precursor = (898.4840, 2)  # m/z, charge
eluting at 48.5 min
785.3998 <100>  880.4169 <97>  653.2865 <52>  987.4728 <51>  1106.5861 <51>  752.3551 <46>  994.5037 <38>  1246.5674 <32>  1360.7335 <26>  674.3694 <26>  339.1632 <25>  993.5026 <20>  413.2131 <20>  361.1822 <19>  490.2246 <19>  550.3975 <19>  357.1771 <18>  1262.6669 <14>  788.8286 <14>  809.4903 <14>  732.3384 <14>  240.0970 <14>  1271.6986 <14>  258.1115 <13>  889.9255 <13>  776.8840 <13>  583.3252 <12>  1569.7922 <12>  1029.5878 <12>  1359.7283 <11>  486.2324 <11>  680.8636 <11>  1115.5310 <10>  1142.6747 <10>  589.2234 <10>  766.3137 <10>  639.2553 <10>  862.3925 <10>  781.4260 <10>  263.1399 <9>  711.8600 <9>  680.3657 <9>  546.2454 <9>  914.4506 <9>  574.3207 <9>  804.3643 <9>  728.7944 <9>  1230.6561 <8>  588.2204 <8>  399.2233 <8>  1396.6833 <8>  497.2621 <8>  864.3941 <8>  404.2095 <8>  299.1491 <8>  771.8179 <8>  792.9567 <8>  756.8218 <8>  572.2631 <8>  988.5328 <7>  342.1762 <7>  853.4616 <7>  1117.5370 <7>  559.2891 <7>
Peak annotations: 550.3975 -> b_5, 583.3252 -> internal-PLLMQ, 776.8840 -> y_13-NH3++, 785.3998 -> y_13++, 809.4903 -> b_7, 987.4728 -> y_8, 1115.5310 -> y_9, 1246.5674 -> y_10, 1569.7922 -> y_13
Ranking:
1. ILPLLMQPTLEDQER (prob. 90%)
Mass error: -0.8 ppm
Intensity explained: 23%
Bonds covered: 4 of 14

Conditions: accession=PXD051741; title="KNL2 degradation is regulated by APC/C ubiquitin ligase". The specimen is from Arabidopsis thaliana. Experimental condition: extract: IgG bead affinity purification, in-gel tryptic digest. Digestion protease: trypsin. Instrument used: maXis.